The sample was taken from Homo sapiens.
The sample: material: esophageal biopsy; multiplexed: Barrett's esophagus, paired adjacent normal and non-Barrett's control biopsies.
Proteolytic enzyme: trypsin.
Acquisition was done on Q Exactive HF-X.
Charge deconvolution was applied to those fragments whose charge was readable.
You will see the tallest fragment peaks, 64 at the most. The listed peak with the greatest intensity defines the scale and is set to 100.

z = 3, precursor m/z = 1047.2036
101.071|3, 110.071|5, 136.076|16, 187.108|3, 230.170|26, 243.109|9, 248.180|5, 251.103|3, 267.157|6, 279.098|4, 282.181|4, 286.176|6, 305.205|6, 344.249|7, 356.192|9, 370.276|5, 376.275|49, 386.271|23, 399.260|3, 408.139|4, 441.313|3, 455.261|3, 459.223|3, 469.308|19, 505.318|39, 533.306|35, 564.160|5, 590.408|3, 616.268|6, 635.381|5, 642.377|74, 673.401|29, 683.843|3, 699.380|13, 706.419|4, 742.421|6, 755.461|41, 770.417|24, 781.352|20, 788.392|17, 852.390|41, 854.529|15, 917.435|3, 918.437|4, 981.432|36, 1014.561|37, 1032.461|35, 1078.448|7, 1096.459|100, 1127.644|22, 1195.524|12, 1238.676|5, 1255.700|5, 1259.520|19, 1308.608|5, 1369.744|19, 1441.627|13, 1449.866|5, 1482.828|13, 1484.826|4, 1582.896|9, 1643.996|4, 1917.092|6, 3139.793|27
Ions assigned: 376.275 = y1+ | 505.318 = y2+ | 642.377 = y3+ | 755.461 = y4+ | 854.529 = y5+ | 1014.561 = y6+ | 1127.644 = y7+ | 1255.700 = y8+ | 1369.744 = y9+ | 1482.828 = y10+ | 386.271 = b1+ | 533.306 = b2+ | 267.157 = b2++ | 781.352 = b4+ | 852.390 = b5+ | 981.432 = b6+ | 1096.459 = b7+ | 1259.520 = b8+ | 1238.676 = y8-NH3+ | 469.308 = b2-CH4SO+ | 788.392 = b5-CH4SO+ | 917.435 = b6-CH4SO+ | 1032.461 = b7-CH4SO+ | 1078.448 = b7-H2O+ | 1195.524 = b8-CH4SO+ | 1308.608 = b9-CH4SO+ | 1441.627 = b10-H2O+ | 187.108 = internal SV | 243.109 = internal NQ | 251.103 = internal DY-CO | 279.098 = internal DY | 286.176 = internal SVV | 356.192 = internal LNQ | 399.260 = internal LSVV | 408.139 = internal EDY | 455.261 = internal VLNQ | 564.160 = internal PC(triox)AED | 101.071 = Imm-Q | 110.071 = Imm-H | 136.076 = Imm-Y | 230.170 = intact tag
Shortlist:
  (tmt)-RM(ox)PC(triox)AEDYLSVVLNQLC(cam)VLHEK(tmt) (probable, 85%)
Modifications: a TMT 6/10/11-plex tag on the N-terminus, oxidation on M2, trioxidation on C4, carbamidomethylation on C17 and a TMT 6/10/11-plex tag on K22
Elemental formula: C129[13C]8H225N33[15N]2O42S3
Monoisotopic mass: 3138.5918 Da
Precursor mass error: -0.9 ppm
Share of listed intensity explained: 81%
Backbone bonds with an ion: 17 of 21
Species: Homo sapiens
Neutral mass: 3138.589 Da
Order taken from the database: P3-C4, L9-V12